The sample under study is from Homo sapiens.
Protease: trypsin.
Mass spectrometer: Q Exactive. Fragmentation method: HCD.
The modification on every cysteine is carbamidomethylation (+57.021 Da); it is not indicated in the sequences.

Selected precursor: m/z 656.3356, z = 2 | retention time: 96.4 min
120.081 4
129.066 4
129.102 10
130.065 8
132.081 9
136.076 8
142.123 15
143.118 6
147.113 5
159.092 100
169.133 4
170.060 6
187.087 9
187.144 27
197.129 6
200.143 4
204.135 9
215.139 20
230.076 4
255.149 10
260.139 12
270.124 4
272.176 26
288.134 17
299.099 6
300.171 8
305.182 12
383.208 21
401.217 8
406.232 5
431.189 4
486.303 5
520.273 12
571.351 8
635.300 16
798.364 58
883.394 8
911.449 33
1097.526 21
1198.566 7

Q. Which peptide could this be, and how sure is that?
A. ITWLYDNTTGK 99%

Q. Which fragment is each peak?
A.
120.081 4 unassigned
129.066 4 unassigned
129.102 10 y(1)-H2O
130.065 8 unassigned
132.081 9 unassigned
136.076 8 imm. Y
142.123 15 unassigned
143.118 6 unassigned
147.113 5 y(1)
159.092 100 imm. W
169.133 4 unassigned
170.060 6 unassigned
187.087 9 unassigned
187.144 27 a(2)
197.129 6 b(2)-H2O
200.143 4 unassigned
204.135 9 y(2)
215.139 20 b(2)
230.076 4 int. DN
255.149 10 unassigned
260.139 12 int. TW-CO
270.124 4 int. TW-H2O
272.176 26 int. WL-CO
288.134 17 int. TW
299.099 6 unassigned
300.171 8 int. WL
305.182 12 y(3)
383.208 21 b(3)-H2O
401.217 8 b(3)
406.232 5 y(4)
431.189 4 unassigned
486.303 5 unassigned
520.273 12 y(5)
571.351 8 unassigned
635.300 16 y(6)
798.364 58 y(7)
883.394 8 unassigned
911.449 33 y(8)
1097.526 21 y(9)
1198.566 7 y(10)

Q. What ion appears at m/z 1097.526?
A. The ion at m/z 1097.526 is y(9), corresponding to the last 9 residues (WLYDNTTGK), charge 1+.